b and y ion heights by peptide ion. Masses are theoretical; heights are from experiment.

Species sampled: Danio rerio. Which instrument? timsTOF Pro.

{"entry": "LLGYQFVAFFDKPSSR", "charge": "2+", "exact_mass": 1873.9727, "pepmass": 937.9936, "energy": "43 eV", "peak_list": {"227.175": [127, "b2"], "262.151": [96, "y2"], "284.197": [221, "b3"], "349.183": [28, "y3"], "446.236": [917, "y4"], "447.260": [130, "b4"], "574.331": [820, "y5"], "575.319": [340, "b5"], "689.358": [204, "y6"], "722.387": [433, "b6"], "821.456": [311, "b7"], "836.426": [878, "y7"], "892.493": [125, "b8"], "983.495": [597, "y8"], "1039.561": [266, "b9"], "1054.532": [999, "y9"], "1153.600": [224, "y10"], "1186.630": [91, "b10"], "1300.668": [340, "y11"], "1301.656": [25, "b11"], "1428.727": [119, "y12"], "1429.751": [51, "b12"], "1591.790": [28, "y13"], "1613.836": [59, "b14"], "1648.812": [65, "y14"]}}

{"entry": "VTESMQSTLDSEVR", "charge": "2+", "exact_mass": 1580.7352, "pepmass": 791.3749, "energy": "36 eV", "peak_list": {"417.198": [330, "b4"], "490.262": [165, "y4"], "548.238": [92, "b5"], "605.289": [110, "y5"], "676.297": [422, "b6"], "718.373": [477, "y6"], "763.329": [330, "b7"], "819.421": [660, "y7"], "906.453": [999, "y8"], "1034.511": [321, "y9"], "1165.552": [110, "y10"], "1252.584": [412, "y11"]}}

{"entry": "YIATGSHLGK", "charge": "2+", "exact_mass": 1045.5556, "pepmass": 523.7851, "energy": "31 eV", "peak_list": {"204.134": [466, "y2"], "277.155": [333, "b2"], "317.218": [355, "y3"], "348.192": [577, "b3"], "454.277": [422, "y4"], "541.309": [211, "y5"], "598.331": [389, "y6"], "699.378": [644, "y7"], "770.416": [999, "y8"], "883.500": [488, "y9"]}}

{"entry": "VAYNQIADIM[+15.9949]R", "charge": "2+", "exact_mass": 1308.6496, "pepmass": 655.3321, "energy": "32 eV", "peak_list": {"322.154": [520, "y2"], "334.176": [284, "b3"], "435.238": [423, "y3"], "448.219": [298, "b4"], "550.265": [687, "y4"], "576.278": [389, "b5"], "621.302": [368, "y5"], "689.362": [139, "b6"], "734.387": [999, "y6"], "760.399": [222, "b7"], "862.445": [624, "y7"], "875.426": [194, "b8"], "976.488": [312, "y8"], "1139.551": [250, "y9"], "1210.589": [69, "y10"]}}

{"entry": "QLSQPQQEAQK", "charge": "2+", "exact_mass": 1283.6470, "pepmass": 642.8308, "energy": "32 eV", "peak_list": {"242.150": [350, "b2"], "275.171": [79, "y2"], "329.182": [938, "b3"], "346.208": [403, "y3"], "457.241": [657, "b4"], "475.251": [605, "y4"], "554.293": [228, "b5"], "603.310": [237, "y5"], "682.352": [166, "b6"], "731.368": [614, "y6"], "810.410": [412, "b7"], "828.421": [999, "y7"], "939.453": [184, "b8"], "956.480": [438, "y8"], "1043.512": [184, "y9"], "1156.596": [79, "y10"]}}

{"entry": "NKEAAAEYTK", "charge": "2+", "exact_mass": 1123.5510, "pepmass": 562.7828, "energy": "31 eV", "peak_list": {"243.145": [416, "b2"], "248.160": [229, "y2"], "372.188": [749, "b3"], "411.224": [999, "y3"], "443.225": [198, "b4"], "514.262": [224, "b5"], "540.266": [297, "y4"], "585.299": [276, "b6"], "611.304": [624, "y5"], "682.341": [791, "y6"], "714.342": [245, "b7"], "753.378": [739, "y7"], "877.405": [208, "b8"], "882.420": [973, "y8"], "1010.515": [140, "y9"]}}

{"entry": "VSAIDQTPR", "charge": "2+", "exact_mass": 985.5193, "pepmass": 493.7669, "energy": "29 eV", "peak_list": {"258.145": [145, "b3"], "272.172": [694, "y2"], "373.219": [259, "y3"], "486.256": [414, "b5"], "501.278": [554, "y4"], "614.314": [140, "b6"], "616.305": [999, "y5"], "715.362": [47, "b7"], "729.389": [456, "y6"], "800.426": [523, "y7"], "887.458": [533, "y8"]}}

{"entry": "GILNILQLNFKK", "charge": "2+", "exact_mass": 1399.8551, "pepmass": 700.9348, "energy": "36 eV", "peak_list": {"275.208": [140, "y2"], "284.197": [94, "b3"], "398.240": [514, "b4"], "422.276": [157, "y3"], "511.324": [271, "b5"], "536.319": [309, "y4"], "624.408": [151, "b6"], "649.403": [366, "y5"], "752.466": [34, "b7"], "777.462": [468, "y6"], "865.551": [48, "b8"], "890.546": [999, "y7"], "979.594": [40, "b9"], "1003.630": [240, "y8"], "1117.673": [257, "y9"], "1126.662": [18, "b10"], "1230.757": [73, "y10"], "1254.757": [8, "b11"]}}

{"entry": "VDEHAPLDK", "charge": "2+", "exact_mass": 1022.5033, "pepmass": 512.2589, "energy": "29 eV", "peak_list": {"262.140": [494, "y2"], "375.224": [376, "y3"], "472.277": [817, "y4"], "481.204": [999, "b4"], "543.314": [741, "y5"], "552.241": [301, "b5"], "649.294": [215, "b6"], "680.373": [376, "y6"], "762.378": [279, "b7"], "809.415": [269, "y7"], "877.405": [107, "b8"], "924.442": [215, "y8"]}}

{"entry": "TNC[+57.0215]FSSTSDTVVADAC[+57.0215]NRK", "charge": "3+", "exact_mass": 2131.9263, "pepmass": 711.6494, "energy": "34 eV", "peak_list": {"216.098": [103, "b2"], "303.214": [237, "y2"], "324.666": [422, "y5++"], "376.129": [999, "b3"], "382.179": [505, "y6++"], "417.257": [536, "y3"], "417.698": [844, "y7++"], "467.232": [679, "y8++"], "516.766": [443, "y9++"], "523.197": [484, "b4"], "567.290": [412, "y10++"], "577.287": [577, "y4"], "610.229": [268, "b5"], "624.804": [319, "y11++"], "648.325": [422, "y5"], "668.320": [741, "y12++"], "697.261": [227, "b6"], "718.844": [989, "y13++"], "762.360": [237, "y14++"], "763.352": [206, "y6"], "805.876": [525, "y15++"], "834.389": [741, "y7"], "879.410": [505, "y16++"], "933.457": [227, "y8"], "959.425": [453, "y17++"], "1000.368": [206, "b9"], "1016.447": [525, "y18++"], "1032.526": [196, "y9"], "1101.415": [185, "b10"], "1133.573": [134, "y10"], "1200.484": [93, "b11"]}}